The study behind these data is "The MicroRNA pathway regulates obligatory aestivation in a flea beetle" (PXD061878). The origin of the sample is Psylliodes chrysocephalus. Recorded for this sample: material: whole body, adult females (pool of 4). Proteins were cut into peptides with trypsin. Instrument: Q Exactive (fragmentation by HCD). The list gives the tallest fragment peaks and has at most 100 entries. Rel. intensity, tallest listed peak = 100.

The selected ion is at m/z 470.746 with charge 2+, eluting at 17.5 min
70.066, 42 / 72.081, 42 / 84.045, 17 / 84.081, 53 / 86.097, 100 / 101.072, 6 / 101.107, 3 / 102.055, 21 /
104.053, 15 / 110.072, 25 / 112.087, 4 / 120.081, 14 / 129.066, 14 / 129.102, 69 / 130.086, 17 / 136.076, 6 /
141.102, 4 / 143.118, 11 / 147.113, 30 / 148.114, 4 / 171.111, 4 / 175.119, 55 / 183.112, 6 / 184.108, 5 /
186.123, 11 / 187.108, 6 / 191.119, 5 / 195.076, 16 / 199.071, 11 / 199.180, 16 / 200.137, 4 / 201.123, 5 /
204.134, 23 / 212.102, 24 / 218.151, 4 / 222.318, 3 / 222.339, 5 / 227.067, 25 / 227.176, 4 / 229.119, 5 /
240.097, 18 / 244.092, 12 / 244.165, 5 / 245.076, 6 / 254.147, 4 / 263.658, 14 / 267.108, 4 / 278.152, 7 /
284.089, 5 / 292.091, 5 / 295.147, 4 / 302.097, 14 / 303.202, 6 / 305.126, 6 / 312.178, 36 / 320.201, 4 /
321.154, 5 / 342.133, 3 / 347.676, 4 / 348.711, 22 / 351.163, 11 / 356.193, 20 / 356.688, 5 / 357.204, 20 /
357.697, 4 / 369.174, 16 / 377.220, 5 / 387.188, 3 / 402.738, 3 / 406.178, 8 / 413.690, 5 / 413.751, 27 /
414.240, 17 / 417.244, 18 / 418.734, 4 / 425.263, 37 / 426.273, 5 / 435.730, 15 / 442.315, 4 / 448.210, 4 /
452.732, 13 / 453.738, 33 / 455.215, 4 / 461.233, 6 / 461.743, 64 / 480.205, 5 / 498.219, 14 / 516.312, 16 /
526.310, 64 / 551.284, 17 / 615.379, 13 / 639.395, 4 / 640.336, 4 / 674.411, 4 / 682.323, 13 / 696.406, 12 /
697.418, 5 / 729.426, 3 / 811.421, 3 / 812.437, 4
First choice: EDGLTLHR
Confidence: 99%
Elemental formula: C39H65N13O14
Calculated mass: 939.4774 Da
Matched intensity: 37%
Cleavages seen: 6 of 7
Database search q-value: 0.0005
Protein match: Carboxylic ester hydrolase (PSYICH_LOCUS13449, A0A9P0GKW7)
Location: 467-474
Observed mass: 939.477 Da
Assigned peaks: 175.119 (y1), 312.178 (y2), 425.263 (y3), 526.310 (y4), 263.658 (y4 2+), 639.395 (y5), 320.201 (y5 2+), 348.711 (y6 2+), 245.076 (b2), 302.097 (b3), 227.067 (b2-H2O), 284.089 (b3-H2O), 498.219 (b5-H2O), 102.055 (a1), 461.743 (precursor-H2O 2+), 387.188 (internal DGLT), 84.045 (immonium E-H2O), 86.097 (immonium L/I), 110.072 (immonium H), 112.087 (immonium R-NH3)